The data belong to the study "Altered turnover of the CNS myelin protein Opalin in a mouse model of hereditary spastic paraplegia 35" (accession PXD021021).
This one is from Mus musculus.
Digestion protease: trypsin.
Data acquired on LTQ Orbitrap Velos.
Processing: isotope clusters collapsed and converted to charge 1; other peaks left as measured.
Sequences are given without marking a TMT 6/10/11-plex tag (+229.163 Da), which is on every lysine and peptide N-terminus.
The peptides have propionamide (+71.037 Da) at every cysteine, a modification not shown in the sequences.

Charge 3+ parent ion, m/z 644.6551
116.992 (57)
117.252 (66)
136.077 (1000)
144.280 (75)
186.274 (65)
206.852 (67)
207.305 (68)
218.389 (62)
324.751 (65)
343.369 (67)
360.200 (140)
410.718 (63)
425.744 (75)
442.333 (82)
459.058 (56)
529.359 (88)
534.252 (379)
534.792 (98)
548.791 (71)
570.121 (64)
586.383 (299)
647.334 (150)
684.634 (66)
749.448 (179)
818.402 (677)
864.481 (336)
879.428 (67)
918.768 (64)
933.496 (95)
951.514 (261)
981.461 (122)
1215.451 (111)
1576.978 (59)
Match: LVSGYDSYGNICGQR - 99%
PTMs: only the fixed ones
Elemental formula: C80[13C]4H131N22[15N]O27S
Monoisotopic mass: 1930.9410 Da
Error: +1.3 ppm
Cleavages seen: 10 of 14
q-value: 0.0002
From protein: Choline transporter-like protein 1 (Slc44a1, Q6X893)
Peak assignments:
ion	m/z
y3	360.200
y4	534.252
y5	647.334
y7	818.402
y8	981.461
b2	442.333
b3	529.359
b4	586.383
b5	749.448
b6	864.481
b7	951.514
b7-H2O	933.496
imm(Y)	136.077